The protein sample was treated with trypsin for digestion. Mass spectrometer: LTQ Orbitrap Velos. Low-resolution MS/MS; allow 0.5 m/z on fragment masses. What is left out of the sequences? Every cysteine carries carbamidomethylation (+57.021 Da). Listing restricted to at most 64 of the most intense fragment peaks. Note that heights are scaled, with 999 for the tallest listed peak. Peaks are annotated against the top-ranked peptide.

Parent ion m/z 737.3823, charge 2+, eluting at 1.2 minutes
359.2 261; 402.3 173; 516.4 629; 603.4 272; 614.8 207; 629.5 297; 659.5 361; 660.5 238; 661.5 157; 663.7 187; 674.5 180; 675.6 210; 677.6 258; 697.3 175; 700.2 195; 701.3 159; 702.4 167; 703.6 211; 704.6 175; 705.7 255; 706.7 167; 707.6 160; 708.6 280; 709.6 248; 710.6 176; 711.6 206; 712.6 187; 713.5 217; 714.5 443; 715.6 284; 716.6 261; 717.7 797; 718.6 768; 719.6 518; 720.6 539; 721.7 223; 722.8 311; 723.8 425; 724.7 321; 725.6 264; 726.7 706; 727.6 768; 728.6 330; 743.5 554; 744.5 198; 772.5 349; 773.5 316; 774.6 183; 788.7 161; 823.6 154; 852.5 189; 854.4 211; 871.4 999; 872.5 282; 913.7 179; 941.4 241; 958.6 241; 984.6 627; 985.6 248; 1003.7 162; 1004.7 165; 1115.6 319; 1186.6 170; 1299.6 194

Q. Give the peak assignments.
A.
402.3 → y3+ +NIR
516.4 → y4+ +N
629.5 → y5+ +L
743.5 → y6+ +N
871.4 → y7+ +Q
984.6 → y8+ +L
1115.6 → y9+ +M
359.2 → b3+ +MNL
603.4 → b5+ +ML
958.6 → b8+ +QNL
1186.6 → b10+ +NN
744.5 → y6+ iso1
872.5 → y7+ iso1
985.6 → y8+ iso1

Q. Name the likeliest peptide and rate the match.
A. MNLMLQNLNNIR
P(correct): 0.99

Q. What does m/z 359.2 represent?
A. Ion: b3+. m/z: 359.2. Corresponds to the first 3 residues (MNL), charge 1+.

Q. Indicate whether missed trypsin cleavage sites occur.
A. None were missed.

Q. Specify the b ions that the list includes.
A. b3, b5, b8 and b10.